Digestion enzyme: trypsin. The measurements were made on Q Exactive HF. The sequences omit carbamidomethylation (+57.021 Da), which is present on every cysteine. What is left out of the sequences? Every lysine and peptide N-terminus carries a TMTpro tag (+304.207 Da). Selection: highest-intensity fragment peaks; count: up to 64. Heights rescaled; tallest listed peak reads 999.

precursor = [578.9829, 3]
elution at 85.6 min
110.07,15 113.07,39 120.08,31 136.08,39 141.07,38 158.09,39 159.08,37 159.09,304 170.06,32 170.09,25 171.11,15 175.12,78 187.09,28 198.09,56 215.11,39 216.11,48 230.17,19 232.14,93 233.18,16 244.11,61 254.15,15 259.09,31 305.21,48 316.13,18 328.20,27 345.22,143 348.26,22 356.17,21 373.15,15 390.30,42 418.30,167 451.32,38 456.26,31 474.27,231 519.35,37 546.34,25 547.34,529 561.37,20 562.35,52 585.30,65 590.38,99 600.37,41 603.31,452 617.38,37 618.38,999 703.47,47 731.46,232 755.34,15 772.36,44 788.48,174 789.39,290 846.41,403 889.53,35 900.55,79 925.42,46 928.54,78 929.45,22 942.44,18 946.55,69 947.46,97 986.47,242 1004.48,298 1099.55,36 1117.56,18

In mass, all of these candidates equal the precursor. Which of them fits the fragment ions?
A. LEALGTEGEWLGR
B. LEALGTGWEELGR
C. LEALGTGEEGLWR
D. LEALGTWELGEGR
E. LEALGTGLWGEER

B, that is, LEALGTGWEELGR. Looking at matched b and y ions, we get 13 for A, 17 for B, 13 for C, 12 for D and 13 for E.

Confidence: very high
Peak assignments: {"internal GT-H2O": 141.07, "y1-NH3": 158.09, "internal GT": 159.08, "Imm-W": 159.09, "internal LG": 171.11, "y1": 175.12, "y2-NH3": 215.11, "internal GW-CO": 216.11, "y2": 232.14, "internal GW": 244.11, "internal EE": 259.09, "intact tag": 305.21, "internal WE": 316.13, "y3-NH3": 328.20, "y3": 345.22, "internal GWE": 373.15, "a1": 390.30, "b1": 418.30, "y4-H2O": 456.26, "y4": 474.27, "a2": 519.35, "b2": 547.34, "y5-H2O": 585.30, "a3": 590.38, "b3-H2O": 600.37, "y5": 603.31, "b3": 618.38, "a4": 703.47, "b4": 731.46, "y6-NH3": 772.36, "b5": 788.48, "y6": 789.39, "y7": 846.41, "b6": 889.53, "b7-H2O": 928.54, "y8-H2O": 929.45, "b7": 946.55, "y8": 947.46, "y9-H2O": 986.47, "y9": 1004.48, "y10-H2O": 1099.55, "y10": 1117.56}